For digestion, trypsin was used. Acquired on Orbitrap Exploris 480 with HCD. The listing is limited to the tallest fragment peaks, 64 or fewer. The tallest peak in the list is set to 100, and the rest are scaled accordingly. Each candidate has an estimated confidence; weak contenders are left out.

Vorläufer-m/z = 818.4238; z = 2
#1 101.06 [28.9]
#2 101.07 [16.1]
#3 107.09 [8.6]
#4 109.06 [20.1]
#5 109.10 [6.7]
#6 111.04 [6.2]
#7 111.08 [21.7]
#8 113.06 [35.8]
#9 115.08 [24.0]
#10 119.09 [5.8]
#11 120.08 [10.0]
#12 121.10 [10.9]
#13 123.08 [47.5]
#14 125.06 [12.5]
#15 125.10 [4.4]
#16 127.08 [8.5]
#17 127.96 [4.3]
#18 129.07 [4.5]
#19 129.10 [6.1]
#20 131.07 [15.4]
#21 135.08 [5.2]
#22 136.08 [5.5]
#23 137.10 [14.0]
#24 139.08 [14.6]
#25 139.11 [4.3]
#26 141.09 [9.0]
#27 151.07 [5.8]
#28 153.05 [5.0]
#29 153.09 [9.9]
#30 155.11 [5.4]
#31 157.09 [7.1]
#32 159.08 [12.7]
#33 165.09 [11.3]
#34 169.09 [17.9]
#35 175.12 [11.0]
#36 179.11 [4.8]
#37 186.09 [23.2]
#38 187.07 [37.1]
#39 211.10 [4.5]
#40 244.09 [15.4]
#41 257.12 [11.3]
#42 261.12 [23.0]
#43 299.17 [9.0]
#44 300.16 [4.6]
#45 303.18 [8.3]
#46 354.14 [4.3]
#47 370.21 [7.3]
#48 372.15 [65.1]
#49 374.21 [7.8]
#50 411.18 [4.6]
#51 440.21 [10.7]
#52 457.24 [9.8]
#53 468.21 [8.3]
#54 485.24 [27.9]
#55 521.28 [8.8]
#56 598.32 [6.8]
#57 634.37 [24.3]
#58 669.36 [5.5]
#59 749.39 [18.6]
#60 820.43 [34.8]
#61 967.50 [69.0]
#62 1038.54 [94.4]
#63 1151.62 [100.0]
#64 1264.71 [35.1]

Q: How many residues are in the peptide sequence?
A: Peptide length = 16 residues.

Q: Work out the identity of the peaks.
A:
| m/z | ion |
|---|---|
| 1151.62 | y11 |
| 1038.54 | y10 |
| 967.50 | y9 |
| 372.15 | b4 |
| 187.07 | b2 |
| 1264.71 | y12 |
| 820.43 | y8 |
| 485.24 | b5 |
| 634.37 | y6 |
| 186.09 | GQ internal |
| 749.39 | y7 |
| 101.07 | imm. Q |
| 244.09 | b3 |
| 159.08 | a2 |
| 257.12 | AGQ internal |
| 175.12 | y1 |
| 120.08 | imm. F |
| 457.24 | a5 |
| 299.17 | GQI internal |
| 521.28 | y5 |
| 468.21 | b5-NH3 |
| 303.18 | y3 |
| 374.21 | y4 |
| 370.21 | AGQI internal |
| 598.32 | b6 |
| 669.36 | b7 |
| 300.16 | ADI internal |
| 129.07 | AG internal |
| 354.14 | b4-H2O |

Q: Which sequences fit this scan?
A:
  DAGQILAFADIFAGAR | 0.99

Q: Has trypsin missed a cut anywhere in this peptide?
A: None.

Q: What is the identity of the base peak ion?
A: That's y11 at m/z 1151.62, in other words the last 11 residues (LAFADIFAGAR), charge 1+.